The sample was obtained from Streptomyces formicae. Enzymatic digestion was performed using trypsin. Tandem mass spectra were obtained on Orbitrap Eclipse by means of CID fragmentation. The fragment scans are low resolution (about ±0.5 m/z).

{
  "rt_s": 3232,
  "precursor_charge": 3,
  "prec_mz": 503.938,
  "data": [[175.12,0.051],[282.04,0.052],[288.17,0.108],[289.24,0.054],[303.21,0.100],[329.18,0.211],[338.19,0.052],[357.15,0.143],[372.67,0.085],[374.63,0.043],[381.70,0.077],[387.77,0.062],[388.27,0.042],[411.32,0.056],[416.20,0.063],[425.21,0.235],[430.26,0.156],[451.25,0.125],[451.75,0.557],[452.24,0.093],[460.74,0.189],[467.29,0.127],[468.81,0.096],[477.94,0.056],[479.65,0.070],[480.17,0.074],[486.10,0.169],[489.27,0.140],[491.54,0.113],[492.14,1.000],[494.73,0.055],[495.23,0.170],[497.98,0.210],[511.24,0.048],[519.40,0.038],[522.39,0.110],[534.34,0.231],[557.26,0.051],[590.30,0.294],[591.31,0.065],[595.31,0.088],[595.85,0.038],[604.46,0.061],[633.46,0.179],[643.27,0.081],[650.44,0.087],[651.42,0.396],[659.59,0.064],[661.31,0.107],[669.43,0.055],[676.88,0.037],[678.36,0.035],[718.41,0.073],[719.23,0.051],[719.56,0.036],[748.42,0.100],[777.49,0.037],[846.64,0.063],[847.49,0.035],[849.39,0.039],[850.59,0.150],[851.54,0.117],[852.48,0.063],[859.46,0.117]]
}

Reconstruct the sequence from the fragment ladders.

The precursor has m/z 503.938 and charge 3+, which gives a neutral mass of 1508.792 Da.

y series, reading in from the C-terminus, initial value water plus a proton (19.018):
y1 175.12: +156.10 = R
y2 303.21: +128.09 = Q
y3 489.27: +186.06 = W
y4 590.30: +101.03 = T
y5 661.31: +71.01 = A
Gap from the last y ion to MH+: 848.49 = an unread stretch

b series read N-terminus first; origin at a proton (1.007):
b ion 534.34: +533.33 = possibly D + N, or Q + T, after taking off the terminal +304.21
b ion 633.46: +99.12 = V
b ion 748.42: +114.96 = D
b ion 849.39: +100.97 = T

Partial sequence: (533.33 Da)VDTATWQR.

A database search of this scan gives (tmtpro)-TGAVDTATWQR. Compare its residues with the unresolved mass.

533.33: (tmtpro)-TGA, 533.313 by calculation
Calculated mass 1508.791 Da; observed 1508.792 Da.

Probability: 0.99
Assignments:
ion	m/z
y1	175.12
y2	303.21
y6-H2O++	372.67
y6++	381.70
b6++	425.21
y7-H2O++	430.26
b7-H2O++	451.75
b7++	460.74
y3	489.27
precursor-H2O+++	497.98
b8++	511.24
b3	534.34
y4	590.30
y4 isotope	591.31
b9-H2O++	595.31
b9++	604.46
b4	633.46
y5	661.31
b5	748.42
b6	849.39
y7-H2O	859.46